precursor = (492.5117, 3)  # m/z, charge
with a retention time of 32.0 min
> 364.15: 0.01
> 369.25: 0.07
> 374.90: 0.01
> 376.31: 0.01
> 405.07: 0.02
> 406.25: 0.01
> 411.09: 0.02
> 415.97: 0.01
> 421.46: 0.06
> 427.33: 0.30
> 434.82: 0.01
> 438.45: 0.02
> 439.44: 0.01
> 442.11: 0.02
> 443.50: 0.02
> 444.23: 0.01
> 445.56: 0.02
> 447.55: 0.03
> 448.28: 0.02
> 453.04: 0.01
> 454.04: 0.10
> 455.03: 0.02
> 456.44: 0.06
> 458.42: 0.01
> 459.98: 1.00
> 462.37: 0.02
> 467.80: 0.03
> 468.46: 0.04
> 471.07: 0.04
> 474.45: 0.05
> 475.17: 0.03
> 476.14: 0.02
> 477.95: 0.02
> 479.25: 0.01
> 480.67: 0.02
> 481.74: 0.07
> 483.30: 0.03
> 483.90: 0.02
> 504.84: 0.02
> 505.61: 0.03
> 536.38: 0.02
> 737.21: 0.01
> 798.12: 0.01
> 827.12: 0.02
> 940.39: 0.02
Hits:
* YEHDS(ph)DLS(ph)PPR (long shot, 30%)
* Y(ph)EHDSDLS(ph)PPR (long shot, 10%)
The fragments leave the site open.
Assigned peaks (best match):
369.25  y3
459.98  precursor-H3PO4+++

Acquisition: Derived from Mus musculus. Conditions of this sample: run type: fraction series; material: testis; extract: phosphopeptides, SCX-IMAC enrichment; fraction: 6. enzyme=trypsin. These are CID spectra acquired on LTQ Orbitrap. Fragment tolerance: 0.5 m/z.